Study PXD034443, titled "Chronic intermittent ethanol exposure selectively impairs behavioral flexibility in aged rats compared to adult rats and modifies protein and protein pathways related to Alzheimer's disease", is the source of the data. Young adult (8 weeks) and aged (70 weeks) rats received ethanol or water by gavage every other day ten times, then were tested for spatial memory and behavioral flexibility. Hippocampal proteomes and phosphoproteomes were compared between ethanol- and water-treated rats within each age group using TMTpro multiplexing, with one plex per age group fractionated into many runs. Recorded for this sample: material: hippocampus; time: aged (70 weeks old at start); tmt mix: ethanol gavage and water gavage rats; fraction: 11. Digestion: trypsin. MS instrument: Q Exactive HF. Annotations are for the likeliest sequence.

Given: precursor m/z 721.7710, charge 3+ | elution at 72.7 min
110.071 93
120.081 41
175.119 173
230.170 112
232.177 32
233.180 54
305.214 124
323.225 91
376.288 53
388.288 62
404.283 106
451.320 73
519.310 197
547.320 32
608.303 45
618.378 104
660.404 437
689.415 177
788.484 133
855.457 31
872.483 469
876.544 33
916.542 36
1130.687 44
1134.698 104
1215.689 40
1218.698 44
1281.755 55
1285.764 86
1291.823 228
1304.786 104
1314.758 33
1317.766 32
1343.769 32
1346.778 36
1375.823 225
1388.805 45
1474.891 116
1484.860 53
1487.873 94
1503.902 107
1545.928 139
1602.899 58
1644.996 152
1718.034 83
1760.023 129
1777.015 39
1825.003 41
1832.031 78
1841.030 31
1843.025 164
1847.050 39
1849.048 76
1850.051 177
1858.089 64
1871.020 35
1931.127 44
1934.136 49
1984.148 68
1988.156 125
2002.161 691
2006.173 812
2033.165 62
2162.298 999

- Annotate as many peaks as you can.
  175.119 y1 +R, 547.320 y5, 660.404 y6 +L, 872.483 y8 +PD, 1304.786 y9 +K(+304.21), 1375.823 y10 +A, 1474.891 y11 +V, 1545.928 y12 +A, 1644.996 y13 +V, 1760.023 y14 +D, 404.283 b1 +(+304.21)-V, 519.310 b2 +D, 618.378 b3 +V, 689.415 b4 +A, 788.484 b5 +V, 1291.823 b7 +AK(+304.21), 1503.902 b9 +PD, 1718.034 b11 +LT, 855.457 y8-NH3, 1858.089 b13-H2O, 376.288 a1, 305.214 cleaved tag

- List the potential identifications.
  (+304.21)-VDVAVAK(+304.21)PDLTSALR 99%

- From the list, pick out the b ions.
  b1, b2, b3, b4, b5, b7, b9 and b11.

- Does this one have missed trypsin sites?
  No, none.

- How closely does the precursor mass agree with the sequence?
  The m/z calculates to 721.7713, so the error is -0.4 ppm.